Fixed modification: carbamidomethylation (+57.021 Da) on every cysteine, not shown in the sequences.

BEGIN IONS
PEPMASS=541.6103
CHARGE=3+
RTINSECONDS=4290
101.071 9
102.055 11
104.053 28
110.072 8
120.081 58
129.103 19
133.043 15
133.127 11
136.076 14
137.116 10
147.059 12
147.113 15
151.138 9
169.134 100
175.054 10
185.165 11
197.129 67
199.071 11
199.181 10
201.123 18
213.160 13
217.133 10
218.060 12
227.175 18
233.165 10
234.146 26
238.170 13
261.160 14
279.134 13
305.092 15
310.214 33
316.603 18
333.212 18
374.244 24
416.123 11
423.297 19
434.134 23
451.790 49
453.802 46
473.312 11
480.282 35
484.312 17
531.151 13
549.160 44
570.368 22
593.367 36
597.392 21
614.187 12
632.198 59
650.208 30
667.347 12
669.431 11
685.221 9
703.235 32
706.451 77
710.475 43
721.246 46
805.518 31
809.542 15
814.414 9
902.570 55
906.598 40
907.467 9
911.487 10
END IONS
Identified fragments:
mz,ion
102.06,imm(E)
120.08,imm(F)
129.10,y1-H2O
133.04,a1
147.11,y1
169.13,int PV-CO
185.17,int VI-CO
197.13,int PV
199.18,int II-CO
213.16,int VI
218.06,b2
227.18,int II
233.17,int IF-CO
234.15,y2
261.16,int IF
305.09,b3
310.21,int PVI
333.21,y3
374.24,int IIF
416.12,b4-H2O
423.30,int PVII
434.13,b4
451.79,y8++
473.31,int VIIF
480.28,y4
531.15,b5-H2O
549.16,b5
570.37,int PVIIF
593.37,y5
632.20,b6-H2O
650.21,b6
669.43,int PVIIFV
703.24,b7-H2O
706.45,y6
721.25,b7
805.52,y7
902.57,y8
ID: CGSEDTAPVIIFVSK
ID confidence: 99%
Mods: only the fixed ones; Calculated monoisotopic mass: 1621.8022 Da; Error: +4.3 ppm; Share of listed intensity explained: 71%; Cleavages seen: 13 of 14; Observed mass: 1621.809 Da

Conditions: Source species: Homo sapiens. The sample: extract: whole proteome; method: triplex SILAC (light/medium/heavy), basic reversed-phase fractionation, Q Exactive; silac mix: light DMSO, medium lenalidomide 1 uM, heavy lenalidomide 10 uM; fraction: 06. Digestion: trypsin. Spectra were acquired by HCD fragmentation.